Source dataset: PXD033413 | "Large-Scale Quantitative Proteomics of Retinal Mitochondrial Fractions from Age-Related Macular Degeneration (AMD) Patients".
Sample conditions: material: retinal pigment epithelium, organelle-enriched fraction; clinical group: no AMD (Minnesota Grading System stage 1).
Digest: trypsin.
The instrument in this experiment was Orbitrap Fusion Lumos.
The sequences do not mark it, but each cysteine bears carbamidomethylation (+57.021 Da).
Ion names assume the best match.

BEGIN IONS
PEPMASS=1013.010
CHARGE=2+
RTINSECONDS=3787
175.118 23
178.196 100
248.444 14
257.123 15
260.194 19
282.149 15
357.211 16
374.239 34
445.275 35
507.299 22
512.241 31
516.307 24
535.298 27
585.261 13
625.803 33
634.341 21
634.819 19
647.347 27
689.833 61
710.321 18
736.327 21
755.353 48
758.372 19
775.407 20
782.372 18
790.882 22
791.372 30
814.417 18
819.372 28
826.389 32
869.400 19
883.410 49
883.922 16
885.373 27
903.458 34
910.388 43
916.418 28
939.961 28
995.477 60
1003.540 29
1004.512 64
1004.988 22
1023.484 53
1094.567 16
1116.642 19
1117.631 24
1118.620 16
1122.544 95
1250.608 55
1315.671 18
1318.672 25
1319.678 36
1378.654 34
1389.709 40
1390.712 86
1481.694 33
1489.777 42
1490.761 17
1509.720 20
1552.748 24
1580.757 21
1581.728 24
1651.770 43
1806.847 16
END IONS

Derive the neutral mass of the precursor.
That works out to 2024.005 Da: (m/z − 1.00728) × 2.

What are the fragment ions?
y2 +IK (260.194); y3 +N (374.239); y4 +A (445.275); y5 +A (516.307); y6 +M (647.347); y7 +Q (775.407); y8 +Q (903.458); y12 (1315.671); b6 (710.321); b8 +AE (910.388); b9 +L (1023.484); b9²⁺ (512.241); b10 +V (1122.544); b11 +Q (1250.608); b11²⁺ (625.803); b12 +Q (1378.654); b12²⁺ (689.833); b13 +M (1509.720); b13²⁺ (755.353); b14 +A (1580.757); b14²⁺ (790.882); b15 +A (1651.770); b15²⁺ (826.389); b16²⁺ +N (883.410); b17²⁺ +I (939.961); y3-NH3 (357.211); y7-NH3 (758.372); b14-NH3²⁺ (782.372); a9 (995.477); a13 (1481.694); a14 (1552.748); precursor-NH3²⁺ (1004.512); internal QQ (257.123)

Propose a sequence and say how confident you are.
HASREEAELVQQMAANIK, 99%

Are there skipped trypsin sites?
Uncut after R4; total 1.

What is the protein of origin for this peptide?
Transmembrane protein 120B (TMEM120B, A0PK00), residues 67 to 84.